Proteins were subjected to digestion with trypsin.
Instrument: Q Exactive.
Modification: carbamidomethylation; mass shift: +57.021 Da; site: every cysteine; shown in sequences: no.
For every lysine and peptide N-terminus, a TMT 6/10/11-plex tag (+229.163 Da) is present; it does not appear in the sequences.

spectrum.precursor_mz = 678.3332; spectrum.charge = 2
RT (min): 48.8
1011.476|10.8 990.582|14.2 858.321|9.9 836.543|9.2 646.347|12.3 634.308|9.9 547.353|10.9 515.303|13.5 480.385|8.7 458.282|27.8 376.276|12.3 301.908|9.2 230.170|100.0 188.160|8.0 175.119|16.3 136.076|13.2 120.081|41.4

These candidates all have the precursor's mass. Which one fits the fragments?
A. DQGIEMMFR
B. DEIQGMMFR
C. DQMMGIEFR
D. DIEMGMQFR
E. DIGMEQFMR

Final answer: E, DIGMEQFMR. b and y ions that find a matching peak: 2 for A, 2 for B, 2 for C, 3 for D and 5 for E.

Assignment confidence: 0.99
Peak annotations: 230.170 is tag ion, 120.081 is imm. F, 458.282 is b2, 175.119 is y1, 515.303 is b3, 646.347 is b4, 1011.476 is y8